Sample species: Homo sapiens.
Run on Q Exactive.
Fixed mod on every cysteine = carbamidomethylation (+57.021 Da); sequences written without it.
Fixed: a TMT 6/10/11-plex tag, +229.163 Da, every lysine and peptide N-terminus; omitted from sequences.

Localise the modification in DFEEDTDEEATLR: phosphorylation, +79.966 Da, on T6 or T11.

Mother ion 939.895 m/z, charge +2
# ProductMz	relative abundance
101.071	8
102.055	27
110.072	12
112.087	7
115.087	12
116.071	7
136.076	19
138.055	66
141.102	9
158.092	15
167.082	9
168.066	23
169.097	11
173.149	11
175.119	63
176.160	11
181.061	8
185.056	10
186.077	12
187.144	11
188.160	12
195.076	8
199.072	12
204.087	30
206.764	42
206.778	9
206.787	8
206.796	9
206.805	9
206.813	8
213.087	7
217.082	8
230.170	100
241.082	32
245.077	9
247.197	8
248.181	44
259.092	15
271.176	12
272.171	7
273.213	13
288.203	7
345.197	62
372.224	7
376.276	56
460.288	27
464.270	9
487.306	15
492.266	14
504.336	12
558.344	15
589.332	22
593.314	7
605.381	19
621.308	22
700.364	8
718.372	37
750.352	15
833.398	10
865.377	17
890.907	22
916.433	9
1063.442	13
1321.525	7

Putting the modification on T6 matches y4+ at 460.288, y5+ at 589.332 and y6+ at 718.372; putting it on T11 does not. It sits on T6: DFEEDT[Phospho]DEEATLR.

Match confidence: 99%
Assignments: Imm-E 102.055; Imm-R-NH3 112.087; y1-NH3+ 158.092; y1+ 175.119; tag ion 230.170; y2-NH3+ 271.176; y2+ 288.203; b1+ 345.197; y3-NH3+ 372.224; y4+ 460.288; a2+ 464.270; b2+ 492.266; y5+ 589.332; a3+ 593.314; b3+ 621.308; y6-H2O+ 700.364; y6+ 718.372; b4+ 750.352; y7+ 833.398; b5+ 865.377; p-H3PO4++ 890.907; y8-H3PO4+ 916.433; b7-H3PO4+ 1063.442; b9-H3PO4+ 1321.525